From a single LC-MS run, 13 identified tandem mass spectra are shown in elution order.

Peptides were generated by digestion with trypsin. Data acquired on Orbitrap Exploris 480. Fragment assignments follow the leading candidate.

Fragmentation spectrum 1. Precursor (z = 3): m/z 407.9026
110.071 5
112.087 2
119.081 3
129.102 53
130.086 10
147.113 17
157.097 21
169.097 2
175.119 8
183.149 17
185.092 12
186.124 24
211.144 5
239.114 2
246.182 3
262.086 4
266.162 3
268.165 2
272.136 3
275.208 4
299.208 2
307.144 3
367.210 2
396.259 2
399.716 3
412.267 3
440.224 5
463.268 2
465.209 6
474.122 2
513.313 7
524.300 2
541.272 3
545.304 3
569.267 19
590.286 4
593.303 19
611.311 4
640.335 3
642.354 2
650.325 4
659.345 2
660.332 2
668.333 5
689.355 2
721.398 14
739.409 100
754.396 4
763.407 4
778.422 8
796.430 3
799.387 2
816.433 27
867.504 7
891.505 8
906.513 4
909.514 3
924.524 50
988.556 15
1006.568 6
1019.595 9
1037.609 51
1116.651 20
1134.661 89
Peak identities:
immonium H 110.071
y1-H2O 129.102
y1-NH3 130.086
y1 147.113
a2 157.097
PI-CO internal 183.149
b2 185.092
GK internal 186.124
PI internal 211.144
TH internal 239.114
HK internal 266.162
PIG internal 268.165
y2 275.208
IGK internal 299.208
THK internal 367.210
PIGK internal 396.259
y3 412.267
PETH internal 465.209
y4 513.313
PETHK internal 593.303
y5 642.354
y6-H2O 721.398
y6 739.409
y7 867.504
y8-H2O 906.513
y8 924.524
y9-H2O 1019.595
y9 1037.609
y10-H2O 1116.651
y10 1134.661
Top hit: SPIGKPETHKK
Confidence: very strong
Modified residues: none; Calculated mass: 1220.6877 Da; Measured neutral mass: 1220.686 Da

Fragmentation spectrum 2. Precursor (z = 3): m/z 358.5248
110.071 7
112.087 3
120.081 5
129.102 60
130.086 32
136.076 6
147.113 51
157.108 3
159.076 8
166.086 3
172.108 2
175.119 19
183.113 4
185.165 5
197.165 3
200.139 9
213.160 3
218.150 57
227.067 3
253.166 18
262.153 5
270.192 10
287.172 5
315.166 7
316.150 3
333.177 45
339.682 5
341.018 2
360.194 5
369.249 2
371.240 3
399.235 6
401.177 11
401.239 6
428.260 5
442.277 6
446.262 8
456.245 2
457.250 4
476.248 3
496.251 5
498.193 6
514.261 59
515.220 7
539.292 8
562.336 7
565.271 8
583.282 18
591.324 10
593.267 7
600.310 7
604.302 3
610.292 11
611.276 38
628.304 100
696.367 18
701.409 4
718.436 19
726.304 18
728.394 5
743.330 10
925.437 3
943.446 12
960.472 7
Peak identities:
immonium R-NH3 112.087
y1-H2O 129.102
y1-NH3 130.086
y1 147.113
y2-H2O 200.139
y2 218.150
b2-NH3 253.166
b2 270.192
y3-H2O 315.166
y3-NH3 316.150
y3 333.177
a3 371.240
b3 399.235
RED internal 401.177
y4 446.262
b4-H2O 496.251
b4 514.261
REDN internal 515.220
a5 600.310
b5-H2O 610.292
b5-NH3 611.276
b5 628.304
y8-NH3 943.446
y8 960.472
Top hit: IREDNLDAK
Confidence: very strong
Modified residues: none; Calculated mass: 1072.5513 Da; Measured neutral mass: 1072.553 Da

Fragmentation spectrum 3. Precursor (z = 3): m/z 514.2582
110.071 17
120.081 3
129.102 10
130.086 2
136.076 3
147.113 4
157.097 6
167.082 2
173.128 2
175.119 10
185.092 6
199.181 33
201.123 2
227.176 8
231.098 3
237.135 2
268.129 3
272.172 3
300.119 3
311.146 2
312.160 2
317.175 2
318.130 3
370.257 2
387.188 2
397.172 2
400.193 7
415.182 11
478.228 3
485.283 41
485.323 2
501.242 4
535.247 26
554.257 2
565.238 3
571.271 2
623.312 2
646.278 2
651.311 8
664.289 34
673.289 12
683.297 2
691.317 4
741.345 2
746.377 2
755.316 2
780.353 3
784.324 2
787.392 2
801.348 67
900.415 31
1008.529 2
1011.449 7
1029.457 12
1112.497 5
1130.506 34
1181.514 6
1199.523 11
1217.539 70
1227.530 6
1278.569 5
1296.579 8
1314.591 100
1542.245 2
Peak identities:
immonium H 110.071
PS-CO internal 157.097
PS-H2O internal 167.082
y1 175.119
PS internal 185.092
a2 199.181
b2 227.176
TE internal 231.098
VH internal 237.135
y5++ 268.129
STE-H2O internal 300.119
STE internal 318.130
PSTE internal 415.182
y4 478.228
y5 535.247
y6-H2O 646.278
PSTEVH internal 651.311
y6 664.289
y7-NH3 784.324
y7 801.348
y8 900.415
y9-H2O 1011.449
y9 1029.457
y10-H2O 1112.497
y10 1130.506
y11-H2O 1199.523
y11 1217.539
y12-H2O 1296.579
y12 1314.591
Top hit: LLPSTEVHEGSSER
Confidence: very strong
Modified residues: none; Calculated mass: 1539.7529 Da; Measured neutral mass: 1539.753 Da

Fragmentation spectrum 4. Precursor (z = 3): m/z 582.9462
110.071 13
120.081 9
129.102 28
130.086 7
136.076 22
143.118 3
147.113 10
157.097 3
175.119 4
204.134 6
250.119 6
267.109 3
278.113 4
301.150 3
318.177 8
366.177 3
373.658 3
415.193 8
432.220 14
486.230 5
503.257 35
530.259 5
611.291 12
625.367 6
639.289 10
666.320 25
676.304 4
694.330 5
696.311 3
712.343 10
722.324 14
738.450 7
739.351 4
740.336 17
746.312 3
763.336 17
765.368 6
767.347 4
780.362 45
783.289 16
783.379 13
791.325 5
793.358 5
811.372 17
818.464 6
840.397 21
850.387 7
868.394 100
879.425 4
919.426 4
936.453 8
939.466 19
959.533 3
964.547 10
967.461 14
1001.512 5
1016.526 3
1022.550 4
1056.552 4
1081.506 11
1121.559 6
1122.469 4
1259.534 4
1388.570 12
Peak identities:
immonium F 120.081
y1-H2O 129.102
y1-NH3 130.086
immonium Y 136.076
y1 147.113
GV internal 157.097
y2 204.134
NY-CO internal 250.119
NY internal 278.113
y3-NH3 301.150
y3 318.177
y4-NH3 415.193
y4 432.220
y5-NH3 486.230
y5 503.257
a5 611.291
b5 639.289
y6 666.320
a6 712.343
y14++ 722.324
b6 740.336
y7-NH3 763.336
y7 780.362
a7 783.379
b7-H2O 793.358
b7 811.372
a8 840.397
b8-H2O 850.387
b8 868.394
y8 879.425
y9-NH3 919.426
y9 936.453
a9 939.466
b9 967.461
b10 1081.506
Top hit: FRDGYTAGVNYANNGK
Confidence: very strong
Modified residues: none; Calculated mass: 1745.8121 Da; Measured neutral mass: 1745.817 Da

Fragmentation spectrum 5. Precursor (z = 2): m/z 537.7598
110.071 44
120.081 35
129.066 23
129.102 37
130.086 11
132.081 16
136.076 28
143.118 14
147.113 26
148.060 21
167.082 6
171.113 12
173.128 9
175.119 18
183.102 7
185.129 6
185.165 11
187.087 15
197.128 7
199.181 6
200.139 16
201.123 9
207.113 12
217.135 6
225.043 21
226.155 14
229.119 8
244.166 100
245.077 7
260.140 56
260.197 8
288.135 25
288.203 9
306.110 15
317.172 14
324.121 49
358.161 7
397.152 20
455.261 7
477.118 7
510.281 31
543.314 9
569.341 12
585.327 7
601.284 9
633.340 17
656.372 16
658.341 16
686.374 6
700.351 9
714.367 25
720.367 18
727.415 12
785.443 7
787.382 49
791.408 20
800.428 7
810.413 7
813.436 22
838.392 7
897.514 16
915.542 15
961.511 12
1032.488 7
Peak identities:
y1-H2O 129.102
y1-NH3 130.086
y1 147.113
y2-H2O 226.155
y2 244.166
a2 260.140
b2 288.135
EDL internal 358.161
y5 543.314
y6 658.341
y7 787.382
Top hit: TWEDLADPK
Confidence: very strong
Modified residues: none; Calculated mass: 1073.5029 Da; Measured neutral mass: 1073.505 Da

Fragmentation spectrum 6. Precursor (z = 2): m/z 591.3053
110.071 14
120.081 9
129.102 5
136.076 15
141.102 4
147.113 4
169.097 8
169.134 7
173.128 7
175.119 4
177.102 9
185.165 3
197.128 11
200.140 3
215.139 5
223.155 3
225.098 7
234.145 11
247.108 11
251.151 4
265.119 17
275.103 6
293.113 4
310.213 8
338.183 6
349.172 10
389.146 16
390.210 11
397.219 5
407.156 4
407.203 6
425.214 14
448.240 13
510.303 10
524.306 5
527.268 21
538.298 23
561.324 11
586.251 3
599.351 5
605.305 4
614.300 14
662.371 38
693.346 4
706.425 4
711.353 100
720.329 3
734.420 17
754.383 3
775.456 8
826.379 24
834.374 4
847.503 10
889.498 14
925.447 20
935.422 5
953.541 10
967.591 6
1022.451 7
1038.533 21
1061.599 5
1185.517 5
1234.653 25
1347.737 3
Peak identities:
y1-H2O 129.102
immonium Y 136.076
y1 147.113
y2 234.145
a2 265.119
b2-H2O 275.103
b2 293.113
y3 349.172
b3-H2O 389.146
b3 407.156
y4 448.240
y5 561.324
y6 662.371
y7 775.456
y8 889.498
Top hit: EYNITIVDSK
Confidence: very strong
Modified residues: none; Calculated mass: 1180.5976 Da; Measured neutral mass: 1180.596 Da
Probably mixed in: GFPAITYSTNDSAYHK (3+, m/z 591.28): y5 605.305, y6 720.329, y7 834.374, y8 935.422, y9 1022.451, y10 1185.517

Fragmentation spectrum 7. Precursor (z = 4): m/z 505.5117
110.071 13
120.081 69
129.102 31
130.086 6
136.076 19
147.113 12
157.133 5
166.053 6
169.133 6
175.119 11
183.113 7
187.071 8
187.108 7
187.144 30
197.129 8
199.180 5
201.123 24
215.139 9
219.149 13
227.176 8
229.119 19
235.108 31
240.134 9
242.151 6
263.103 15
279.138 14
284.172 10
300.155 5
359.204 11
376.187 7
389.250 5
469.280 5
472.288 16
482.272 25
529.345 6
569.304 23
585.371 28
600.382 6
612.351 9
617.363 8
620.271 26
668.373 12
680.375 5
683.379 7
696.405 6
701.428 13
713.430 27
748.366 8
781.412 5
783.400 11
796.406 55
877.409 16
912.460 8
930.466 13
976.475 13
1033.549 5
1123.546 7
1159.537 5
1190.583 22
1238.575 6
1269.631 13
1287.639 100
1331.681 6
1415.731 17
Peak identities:
immonium H 110.071
immonium F 120.081
y1-H2O 129.102
y1-NH3 130.086
immonium Y 136.076
y1 147.113
VS internal 187.108
a2 201.123
b2 229.119
DF-CO internal 235.108
DF internal 263.103
y2 284.172
b3 376.187
y4 482.272
y5 569.304
PPYFD internal 620.271
y6 668.373
y7 783.400
y8-H2O 912.460
y8 930.466
y10 1190.583
y11-H2O 1269.631
y11 1287.639
y12 1415.731
Top hit: IDFVEKPPYFDVSPTHK
Confidence: very strong
Modified residues: none; Calculated mass: 2018.0149 Da; Measured neutral mass: 2018.018 Da

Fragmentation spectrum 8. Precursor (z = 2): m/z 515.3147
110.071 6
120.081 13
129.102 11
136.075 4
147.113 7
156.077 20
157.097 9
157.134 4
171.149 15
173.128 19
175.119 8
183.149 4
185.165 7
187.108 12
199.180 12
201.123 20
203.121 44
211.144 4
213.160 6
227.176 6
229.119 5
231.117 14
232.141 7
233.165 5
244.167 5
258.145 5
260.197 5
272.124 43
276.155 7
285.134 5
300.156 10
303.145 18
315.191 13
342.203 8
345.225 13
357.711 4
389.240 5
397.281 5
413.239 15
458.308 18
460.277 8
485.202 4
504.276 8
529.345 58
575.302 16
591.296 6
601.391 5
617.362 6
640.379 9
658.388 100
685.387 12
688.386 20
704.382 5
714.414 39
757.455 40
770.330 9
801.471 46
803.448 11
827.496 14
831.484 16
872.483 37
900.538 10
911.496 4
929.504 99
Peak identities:
y1-H2O 129.102
y1 147.113
a2 199.180
b2 227.176
y2-H2O 258.145
y2 276.155
y5 591.296
y6 704.382
y7 803.448
Top hit: IIVISLDEK
Confidence: strong
Modified residues: none; Calculated mass: 1028.6118 Da; Measured neutral mass: 1028.615 Da

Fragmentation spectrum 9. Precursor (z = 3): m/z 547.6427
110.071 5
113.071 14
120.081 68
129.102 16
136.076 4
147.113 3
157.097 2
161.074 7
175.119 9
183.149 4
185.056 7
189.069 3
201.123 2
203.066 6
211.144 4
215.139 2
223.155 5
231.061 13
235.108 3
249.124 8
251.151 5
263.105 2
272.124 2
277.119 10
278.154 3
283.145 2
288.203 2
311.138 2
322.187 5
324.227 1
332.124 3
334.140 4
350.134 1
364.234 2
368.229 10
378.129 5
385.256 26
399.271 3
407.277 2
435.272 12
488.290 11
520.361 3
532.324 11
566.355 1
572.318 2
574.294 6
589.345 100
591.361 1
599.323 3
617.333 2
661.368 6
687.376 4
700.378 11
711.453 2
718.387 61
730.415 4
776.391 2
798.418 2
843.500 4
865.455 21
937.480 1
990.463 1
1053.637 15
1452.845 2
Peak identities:
y1-H2O 129.102
y1 147.113
a2 161.074
b2 189.069
y2 278.154
y4 488.290
y5-H2O 599.323
y5 617.333
y6 730.415
b8 798.418
y7 843.500
y9 1053.637
y13 1452.845
Top hit: GMEAAKPILLEPIMK
Confidence: strong
Modified residues: none; Calculated mass: 1639.9041 Da; Measured neutral mass: 1639.906 Da

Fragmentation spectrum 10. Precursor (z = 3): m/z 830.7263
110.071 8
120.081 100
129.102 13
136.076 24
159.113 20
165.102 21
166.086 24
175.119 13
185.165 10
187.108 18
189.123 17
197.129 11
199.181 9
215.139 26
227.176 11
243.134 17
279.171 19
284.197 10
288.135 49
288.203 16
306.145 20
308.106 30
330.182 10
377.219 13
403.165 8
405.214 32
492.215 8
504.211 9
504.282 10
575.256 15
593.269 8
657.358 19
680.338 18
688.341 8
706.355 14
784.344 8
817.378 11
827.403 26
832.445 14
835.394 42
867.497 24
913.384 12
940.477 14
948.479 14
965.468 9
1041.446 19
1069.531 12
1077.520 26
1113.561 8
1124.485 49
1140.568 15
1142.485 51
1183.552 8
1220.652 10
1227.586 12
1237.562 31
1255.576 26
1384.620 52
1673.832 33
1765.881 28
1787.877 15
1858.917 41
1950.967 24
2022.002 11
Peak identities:
immonium F 120.081
immonium Y 136.076
y1 175.119
y2 288.203
y5 680.338
y6 827.403
y8 1069.531
y9 1140.568
Top hit: QAIAYAM(ox)NNEEVAELFYNDLR
Confidence: strong
Modified residues: oxidation on M7; Calculated mass: 2489.1533 Da; Measured neutral mass: 2489.157 Da

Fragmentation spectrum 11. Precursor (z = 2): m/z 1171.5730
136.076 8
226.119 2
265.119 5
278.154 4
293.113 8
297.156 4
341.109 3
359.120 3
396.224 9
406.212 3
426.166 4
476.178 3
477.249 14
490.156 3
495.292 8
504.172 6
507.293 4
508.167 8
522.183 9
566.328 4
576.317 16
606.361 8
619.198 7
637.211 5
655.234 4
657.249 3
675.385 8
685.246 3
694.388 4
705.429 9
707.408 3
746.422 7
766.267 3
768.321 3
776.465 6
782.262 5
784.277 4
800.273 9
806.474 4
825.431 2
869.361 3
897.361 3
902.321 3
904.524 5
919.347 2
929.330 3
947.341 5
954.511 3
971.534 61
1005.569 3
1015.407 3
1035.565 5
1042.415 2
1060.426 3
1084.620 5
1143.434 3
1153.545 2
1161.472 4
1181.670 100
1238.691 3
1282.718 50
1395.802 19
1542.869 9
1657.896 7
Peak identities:
immonium Y 136.076
PQ internal 226.119
a2 265.119
y2 278.154
b2 293.113
PQA internal 297.156
EGGD internal 359.120
PQAV internal 396.224
y3 406.212
YDF internal 426.166
y4 477.249
PQAVV internal 495.292
b5-H2O 504.172
PLPQA internal 507.293
b5 522.183
PQAVVA internal 566.328
y5 576.317
PLPQAV internal 606.361
a6 657.249
y6 675.385
b6 685.246
y7 746.422
b7-H2O 782.262
b7 800.273
a8 919.347
b8-H2O 929.330
b8 947.341
y9-NH3 954.511
y9 971.534
b9-H2O 1042.415
b9 1060.426
y10 1084.620
b10 1161.472
y11 1181.670
y12 1282.718
y13 1395.802
y14 1542.869
y15 1657.896
Top hit: YEGGDYDFLTPLPQAVVAQMK
Confidence: very strong
Modified residues: none; Calculated mass: 2341.1300 Da; Measured neutral mass: 2341.131 Da

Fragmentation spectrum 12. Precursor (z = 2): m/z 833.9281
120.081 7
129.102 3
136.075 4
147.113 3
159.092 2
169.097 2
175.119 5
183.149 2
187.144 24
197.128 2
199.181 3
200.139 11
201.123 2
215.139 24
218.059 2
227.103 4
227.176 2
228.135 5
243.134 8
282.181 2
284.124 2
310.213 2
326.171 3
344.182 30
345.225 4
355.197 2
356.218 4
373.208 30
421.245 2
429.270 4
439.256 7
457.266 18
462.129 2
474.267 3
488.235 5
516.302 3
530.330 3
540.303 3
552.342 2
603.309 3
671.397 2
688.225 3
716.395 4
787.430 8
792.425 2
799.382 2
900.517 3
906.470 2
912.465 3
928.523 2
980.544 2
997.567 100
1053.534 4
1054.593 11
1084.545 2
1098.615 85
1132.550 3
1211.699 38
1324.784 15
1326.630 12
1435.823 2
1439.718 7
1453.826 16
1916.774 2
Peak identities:
immonium F 120.081
y1 175.119
a2 200.139
b2 228.135
y4 530.330
y6 792.425
y7 906.470
y8 1053.534
y11 1326.630
y12 1439.718
Top hit: NILGTDFNFDIELR
Confidence: strong
Modified residues: none; Calculated mass: 1665.8362 Da; Measured neutral mass: 1665.842 Da

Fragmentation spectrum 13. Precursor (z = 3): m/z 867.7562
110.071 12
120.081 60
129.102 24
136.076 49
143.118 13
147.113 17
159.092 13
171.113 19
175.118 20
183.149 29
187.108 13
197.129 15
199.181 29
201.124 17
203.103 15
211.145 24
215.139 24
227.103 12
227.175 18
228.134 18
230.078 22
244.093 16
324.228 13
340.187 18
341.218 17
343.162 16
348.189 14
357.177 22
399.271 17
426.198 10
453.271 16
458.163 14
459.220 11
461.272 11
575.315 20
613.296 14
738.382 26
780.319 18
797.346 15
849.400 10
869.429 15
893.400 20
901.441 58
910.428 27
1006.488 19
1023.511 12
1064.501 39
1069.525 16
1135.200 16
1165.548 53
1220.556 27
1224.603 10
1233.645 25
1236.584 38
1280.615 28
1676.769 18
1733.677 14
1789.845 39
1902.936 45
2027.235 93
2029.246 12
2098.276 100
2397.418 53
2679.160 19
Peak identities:
y1-H2O 129.102
immonium Y 136.076
y1 147.113
b2 230.078
GAD internal 244.093
PEL internal 340.187
GADV internal 343.162
y3 348.189
IGAD internal 357.177
PELI internal 453.271
b4 458.163
y4 461.272
y5 575.315
y6 738.382
b7-NH3 780.319
b7 797.346
b8-NH3 893.400
y7 901.441
b8 910.428
b9-NH3 1006.488
b9 1023.511
y8 1064.501
y9 1165.548
y10 1236.584
Top hit: DNNNPELIIGADVATYYYNLNSK
Confidence: very strong
Modified residues: none; Calculated mass: 2600.2395 Da; Measured neutral mass: 2600.247 Da